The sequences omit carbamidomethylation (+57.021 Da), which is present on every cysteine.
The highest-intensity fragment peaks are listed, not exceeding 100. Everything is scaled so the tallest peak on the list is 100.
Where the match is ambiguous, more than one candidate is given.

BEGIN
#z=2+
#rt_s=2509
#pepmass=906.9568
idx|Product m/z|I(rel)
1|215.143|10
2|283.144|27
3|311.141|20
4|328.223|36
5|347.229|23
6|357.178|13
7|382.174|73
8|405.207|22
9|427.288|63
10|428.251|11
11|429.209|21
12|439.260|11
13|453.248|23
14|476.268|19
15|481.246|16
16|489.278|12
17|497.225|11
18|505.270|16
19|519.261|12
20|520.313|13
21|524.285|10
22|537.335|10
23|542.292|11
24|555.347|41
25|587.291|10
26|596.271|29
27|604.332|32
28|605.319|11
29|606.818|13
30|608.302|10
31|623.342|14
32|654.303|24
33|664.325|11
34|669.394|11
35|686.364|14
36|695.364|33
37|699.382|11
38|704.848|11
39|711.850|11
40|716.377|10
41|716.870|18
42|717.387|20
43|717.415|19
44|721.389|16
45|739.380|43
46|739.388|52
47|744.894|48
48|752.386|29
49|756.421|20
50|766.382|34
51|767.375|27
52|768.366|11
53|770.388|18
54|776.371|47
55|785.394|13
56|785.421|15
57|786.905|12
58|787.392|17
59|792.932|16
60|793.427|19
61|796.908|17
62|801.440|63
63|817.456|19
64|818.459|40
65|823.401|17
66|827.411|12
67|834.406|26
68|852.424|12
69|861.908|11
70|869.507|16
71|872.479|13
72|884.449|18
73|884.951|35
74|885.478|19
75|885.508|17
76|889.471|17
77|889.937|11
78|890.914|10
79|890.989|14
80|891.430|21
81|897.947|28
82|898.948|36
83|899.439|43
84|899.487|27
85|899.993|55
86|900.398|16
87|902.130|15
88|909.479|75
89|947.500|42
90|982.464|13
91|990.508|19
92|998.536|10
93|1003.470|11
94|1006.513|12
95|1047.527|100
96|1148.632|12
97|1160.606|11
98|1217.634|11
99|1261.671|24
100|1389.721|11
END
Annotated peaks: 405.207 y3, 776.371 y6, 889.471 y7, 990.508 y8, 1047.527 y9, 1160.606 y10, 1217.634 y11, 716.377 y13²⁺, 311.141 b2, 382.174 b3, 481.246 b4, 596.271 b5, 766.382 b7, 823.401 b8, 283.144 a2, 453.248 a4, 897.947 precursor-H2O²⁺
Candidate: FYAVDGIGTIEQ(+0.98)ITER
Posterior probability: 0.95
Chemical formula: C81H125N19O28 | Calculated mass: 1811.8941 Da | Intensity explained: 22% | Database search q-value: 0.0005 | Neutral mass: 1811.899 Da | Residues the ladder does not order: F1-Y2, E11-I13, T14-R16

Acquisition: The biological source of the sample is Flavobacterium sp. F52. Sample details: material: whole cells; medium: minimal A medium with glucose. Protease for the digest: trypsin. Instrument | Orbitrap Fusion.